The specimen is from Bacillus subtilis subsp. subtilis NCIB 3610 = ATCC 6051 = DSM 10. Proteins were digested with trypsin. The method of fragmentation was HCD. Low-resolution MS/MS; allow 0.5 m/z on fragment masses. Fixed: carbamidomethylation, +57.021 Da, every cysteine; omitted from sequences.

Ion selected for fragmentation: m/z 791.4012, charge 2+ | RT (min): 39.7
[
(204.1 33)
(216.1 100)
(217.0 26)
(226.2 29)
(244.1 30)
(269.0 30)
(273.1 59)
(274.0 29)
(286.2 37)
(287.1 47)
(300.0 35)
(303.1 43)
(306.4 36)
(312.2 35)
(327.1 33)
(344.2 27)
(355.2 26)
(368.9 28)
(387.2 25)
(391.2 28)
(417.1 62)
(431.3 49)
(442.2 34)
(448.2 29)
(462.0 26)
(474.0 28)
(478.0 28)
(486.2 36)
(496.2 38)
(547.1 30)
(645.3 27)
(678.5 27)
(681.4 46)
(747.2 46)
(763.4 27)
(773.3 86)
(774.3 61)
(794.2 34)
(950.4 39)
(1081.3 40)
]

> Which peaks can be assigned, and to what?
y2: 204.1
y3: 303.1
y4: 431.3
y6: 681.4
y7: 794.2
y9: 950.4
y10: 1081.3
b2: 216.1
b3: 273.1
b4-NH3: 355.2
a4: 344.2

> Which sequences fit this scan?
* SQGVEMGVIYSQVGK: 99%

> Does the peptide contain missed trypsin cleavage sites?
No missed cleavages.